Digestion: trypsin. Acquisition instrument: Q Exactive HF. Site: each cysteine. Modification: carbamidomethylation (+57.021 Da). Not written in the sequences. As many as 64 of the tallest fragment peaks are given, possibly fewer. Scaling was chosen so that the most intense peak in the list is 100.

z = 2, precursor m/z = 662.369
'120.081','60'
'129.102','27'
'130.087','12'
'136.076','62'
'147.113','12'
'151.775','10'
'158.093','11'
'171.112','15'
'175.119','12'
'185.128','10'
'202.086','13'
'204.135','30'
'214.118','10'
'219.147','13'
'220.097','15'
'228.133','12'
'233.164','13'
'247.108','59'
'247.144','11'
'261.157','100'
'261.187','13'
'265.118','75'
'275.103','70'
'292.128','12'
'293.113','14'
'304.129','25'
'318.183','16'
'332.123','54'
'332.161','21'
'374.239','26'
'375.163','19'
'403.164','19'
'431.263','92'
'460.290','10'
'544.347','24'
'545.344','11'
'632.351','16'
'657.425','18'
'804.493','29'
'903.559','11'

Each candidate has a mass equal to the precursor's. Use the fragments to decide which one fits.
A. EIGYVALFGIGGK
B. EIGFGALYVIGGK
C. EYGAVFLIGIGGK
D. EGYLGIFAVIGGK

Option C, EYGAVFLIGIGGK.

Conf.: confident
What each peak is:
mz,ion
261.16,y3
431.26,y5
265.12,a2
275.10,b2-H2O
136.08,immonium Y
120.08,immonium F
332.12,b3-H2O
204.14,y2
804.49,y8
129.10,y1-H2O
374.24,y4
544.35,y6
403.16,b4-H2O
657.43,y7
318.18,internal-AVF
171.11,internal-AV
293.11,b2
219.15,internal-VF-CO
228.13,internal-GAV
292.13,internal-YGA
147.11,y1
130.09,y1-NH3
247.14,internal-VF
903.56,y9